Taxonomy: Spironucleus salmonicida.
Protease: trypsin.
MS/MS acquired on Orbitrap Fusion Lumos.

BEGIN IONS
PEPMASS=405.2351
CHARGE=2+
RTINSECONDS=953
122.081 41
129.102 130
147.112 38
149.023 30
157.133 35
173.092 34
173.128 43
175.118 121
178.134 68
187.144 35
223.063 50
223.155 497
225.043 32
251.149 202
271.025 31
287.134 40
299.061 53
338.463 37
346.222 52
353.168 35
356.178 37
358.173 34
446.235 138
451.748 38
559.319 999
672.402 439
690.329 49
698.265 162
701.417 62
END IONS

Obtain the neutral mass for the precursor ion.
808.456 Da; that is (m/z − 1.00728) times 2.

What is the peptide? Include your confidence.
HILAAER
Match confidence: almost certain, 99%

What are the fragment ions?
[(175.12, "y1"), (223.16, "a2"), (251.15, "b2"), (287.13, "y2-NH3"), (346.22, "b3-H2O"), (358.17, "y3-NH3"), (446.24, "y4"), (559.32, "y5"), (672.40, "y6")]

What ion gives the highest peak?
For m/z 559.319, the assignment is y5: the last 5 residues (LAAER), charge 1+.

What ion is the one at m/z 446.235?
Ion y4 is the peak at m/z 446.235: the last 4 residues (AAER), charge 1+.

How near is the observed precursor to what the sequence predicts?
Expected m/z 405.2350; deviation +0.1 ppm.